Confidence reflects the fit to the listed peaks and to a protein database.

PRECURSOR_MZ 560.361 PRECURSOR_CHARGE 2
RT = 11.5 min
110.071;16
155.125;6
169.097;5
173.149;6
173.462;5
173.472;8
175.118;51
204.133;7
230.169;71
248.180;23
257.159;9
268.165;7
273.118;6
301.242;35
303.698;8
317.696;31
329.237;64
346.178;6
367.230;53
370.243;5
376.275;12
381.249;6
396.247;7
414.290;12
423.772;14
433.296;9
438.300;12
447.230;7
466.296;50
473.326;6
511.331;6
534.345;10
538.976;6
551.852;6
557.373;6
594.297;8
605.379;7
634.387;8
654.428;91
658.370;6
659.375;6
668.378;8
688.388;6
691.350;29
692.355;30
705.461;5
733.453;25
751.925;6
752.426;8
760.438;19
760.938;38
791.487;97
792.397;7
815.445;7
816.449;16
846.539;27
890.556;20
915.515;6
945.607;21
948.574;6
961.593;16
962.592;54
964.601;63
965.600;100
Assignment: [+229.1629]-VHPAVIVR
Certainty: very strong, 99%
Also possible: none in contention
Mods: a TMT 6/10/11-plex tag on the N-terminus; Bond coverage: 7 of 7; Source protein: 60S ribosomal protein l23-like protein (CTHT_0074440, G0SI44); Location: 75-82; Taxon: Chaetomium thermophilum; Precursor neutral mass: 1118.707 Da; Order taken from the database: none
Peak labels:
Imm-H	110.071
int. PA	169.097
y1	175.118
whole tag	230.169
y2-17	257.159
int. PAV	268.165
a1	301.242
b4^2+	317.696
b1	329.237
b5^2+	367.230
y3-17	370.243
int. PAVI	381.249
y7^2+	396.247
b6^2+	423.772
a2	438.300
b2	466.296
parent-17^2+	551.852
y5	557.373
b4	634.387
y6	654.428
a5	705.461
b5	733.453
y7	791.487
b6	846.539
b7	945.607

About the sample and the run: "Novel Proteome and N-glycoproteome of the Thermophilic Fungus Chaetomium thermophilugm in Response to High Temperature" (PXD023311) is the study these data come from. Source species: Thermochaetoides thermophila. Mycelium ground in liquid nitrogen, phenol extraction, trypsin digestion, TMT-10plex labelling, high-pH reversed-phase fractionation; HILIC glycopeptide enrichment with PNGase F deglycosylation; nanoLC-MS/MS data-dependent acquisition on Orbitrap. Sample conditions: strain: CGMCC 3.17990; material: mycelium; medium: CCM medium; time: 3 days growth; temperature: 30, 50 and 55 °C mixed in one TMT set; fraction: 10. The protease here was trypsin. Fragmentation by HCD; spectra measured on Q Exactive Plus.